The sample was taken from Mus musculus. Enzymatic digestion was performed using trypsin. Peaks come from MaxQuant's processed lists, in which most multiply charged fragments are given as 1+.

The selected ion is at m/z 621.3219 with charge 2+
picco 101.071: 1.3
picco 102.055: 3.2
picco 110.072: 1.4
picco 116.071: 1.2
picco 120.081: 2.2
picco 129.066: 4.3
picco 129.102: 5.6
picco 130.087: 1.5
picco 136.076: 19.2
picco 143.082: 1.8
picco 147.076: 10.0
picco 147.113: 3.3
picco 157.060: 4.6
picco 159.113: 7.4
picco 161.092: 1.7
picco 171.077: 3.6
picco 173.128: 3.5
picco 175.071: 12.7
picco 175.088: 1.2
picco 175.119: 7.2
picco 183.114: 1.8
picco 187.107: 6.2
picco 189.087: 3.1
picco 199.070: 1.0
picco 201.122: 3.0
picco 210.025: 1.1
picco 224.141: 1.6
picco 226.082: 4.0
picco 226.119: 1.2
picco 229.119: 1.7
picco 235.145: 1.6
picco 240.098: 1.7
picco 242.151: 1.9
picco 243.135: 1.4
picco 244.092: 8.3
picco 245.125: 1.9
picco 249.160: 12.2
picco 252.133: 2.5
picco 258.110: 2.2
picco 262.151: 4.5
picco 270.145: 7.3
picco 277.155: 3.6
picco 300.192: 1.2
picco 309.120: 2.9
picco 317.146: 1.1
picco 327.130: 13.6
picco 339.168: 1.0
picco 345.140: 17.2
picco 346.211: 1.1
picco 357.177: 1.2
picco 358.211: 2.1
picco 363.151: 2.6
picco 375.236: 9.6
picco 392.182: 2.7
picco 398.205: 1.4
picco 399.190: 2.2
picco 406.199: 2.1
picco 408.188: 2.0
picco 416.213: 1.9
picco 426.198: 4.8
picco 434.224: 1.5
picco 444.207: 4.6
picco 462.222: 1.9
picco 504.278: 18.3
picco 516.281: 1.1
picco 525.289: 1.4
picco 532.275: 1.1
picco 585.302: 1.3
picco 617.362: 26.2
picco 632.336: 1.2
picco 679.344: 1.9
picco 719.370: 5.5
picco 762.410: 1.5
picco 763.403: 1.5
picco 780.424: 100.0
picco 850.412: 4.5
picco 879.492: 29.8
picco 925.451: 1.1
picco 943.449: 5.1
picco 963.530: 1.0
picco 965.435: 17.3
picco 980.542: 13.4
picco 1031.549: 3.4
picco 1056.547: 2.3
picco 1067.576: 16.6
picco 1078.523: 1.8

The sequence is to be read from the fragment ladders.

The precursor appears at m/z 621.3219 with charge 2+; its neutral mass is 1240.629 Da.

y series read C-terminus first; origin at water plus a proton (19.018):
y1 175.119: +156.101 = R
y2 262.151: +87.032 = S
y3 375.236: +113.085 = L/I
y4 504.278: +129.042 = E
y5 617.362: +113.084 = L/I
y6 780.424: +163.062 = Y
y7 879.492: +99.068 = V
y8 980.542: +101.050 = T
y9 1067.576: +87.034 = S
What remains between the final y ion and the whole peptide (MH+)? 174.06 = a mass that would fit S + S

b ladder from the N-terminus, baseline proton = 1.007:
b2 175.071: +174.064 = a mass that would fit S + S
b4 363.151: +188.080 = a mass that would fit G + M, or S + T
b5 462.222: +99.071 = V

Result: [gap 174.064]STVYLELSR, incomplete where a mass is shown. I and L are not distinguished.

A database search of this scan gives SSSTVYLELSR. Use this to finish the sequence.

SS weighs 174.064, for the gap of 174.064.
Peptide mass: 1240.630 Da (calculated).

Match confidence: 0.99
Assigned peaks:
ion	m/z
y1	175.119
y2	262.151
y3	375.236
y4	504.278
y5	617.362
y6	780.424
y7	879.492
y8	980.542
y9	1067.576
b2	175.071
b4	363.151
b5	462.222
y2-NH3	245.125
y3-NH3	358.211
y6-H2O	762.410
y6-NH3	763.403
y9-H2O++	525.289
b2-H2O	157.060
b3-H2O	244.092
b4-H2O	345.140
b5-H2O	444.207
a2	147.076
a5	434.224
ST-CO internal	161.092
ST-H2O internal	171.077
TV-CO internal	173.128
TV-H2O internal	183.114
ST internal	189.087
TV internal	201.122
LE internal	243.135
YL-CO internal	249.160
YL internal	277.155
YLE internal	406.199
immonium E	102.055
immonium Y	136.076